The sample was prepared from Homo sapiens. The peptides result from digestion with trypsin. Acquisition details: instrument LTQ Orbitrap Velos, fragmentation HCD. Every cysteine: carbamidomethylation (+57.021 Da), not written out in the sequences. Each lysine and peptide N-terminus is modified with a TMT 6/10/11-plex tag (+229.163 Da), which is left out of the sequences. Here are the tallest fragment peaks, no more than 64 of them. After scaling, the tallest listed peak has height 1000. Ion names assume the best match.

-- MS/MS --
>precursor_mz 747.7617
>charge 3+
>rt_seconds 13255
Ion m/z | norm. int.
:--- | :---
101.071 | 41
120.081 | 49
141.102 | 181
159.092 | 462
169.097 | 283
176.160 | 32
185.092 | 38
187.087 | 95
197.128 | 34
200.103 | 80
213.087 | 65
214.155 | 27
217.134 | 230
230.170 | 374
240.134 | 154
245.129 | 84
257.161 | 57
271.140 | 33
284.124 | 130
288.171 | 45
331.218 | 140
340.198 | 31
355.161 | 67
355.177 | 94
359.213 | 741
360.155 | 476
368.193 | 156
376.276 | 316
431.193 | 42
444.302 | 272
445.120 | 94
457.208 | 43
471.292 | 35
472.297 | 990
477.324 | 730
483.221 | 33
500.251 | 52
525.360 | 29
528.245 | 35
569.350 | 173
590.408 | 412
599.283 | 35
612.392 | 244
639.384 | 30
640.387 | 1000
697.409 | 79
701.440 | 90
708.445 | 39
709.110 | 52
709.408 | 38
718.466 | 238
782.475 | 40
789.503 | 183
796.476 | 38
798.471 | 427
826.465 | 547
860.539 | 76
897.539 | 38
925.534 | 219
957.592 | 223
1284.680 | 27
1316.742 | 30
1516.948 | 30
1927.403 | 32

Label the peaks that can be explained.
ion	m/z
b4	640.387
b2	472.297
b1	359.213
y2	477.324
b5	826.465
internal PFD	360.155
Imm-W	159.092
a5	798.471
y3	590.408
tag ion	230.170
y1	376.276
internal PA	169.097
a2	444.302
a4	612.392
y4	718.466
internal PF-CO	217.134
y7	957.592
b6	925.534
y5	789.503
internal PA-CO	141.102
b3	569.350
internal PAAQ	368.193
internal PAA	240.134
a1	331.218
internal DPA	284.124
internal PAW	355.177
y4-NH3	701.440
internal PF	245.129
internal AQ	200.103
y6	860.539
internal DPAA	355.161
internal DP	213.087
Imm-F	120.081
internal PFDP	457.208
internal FDPA	431.193
Imm-Q	101.071
internal DP-CO	185.092
a6	897.539
internal PFDPA	528.245
internal PFDPAA	599.283
internal VP	197.128
internal AAQ	271.140
y10	1316.742
b9	1284.680

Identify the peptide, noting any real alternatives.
{"EIPAWVPFDPAAQITK": "99%"}

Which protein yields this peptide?
Zinc-alpha-2-glycoprotein (AZGP1, P25311), residues 150 to 165.

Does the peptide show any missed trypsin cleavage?
No site was missed.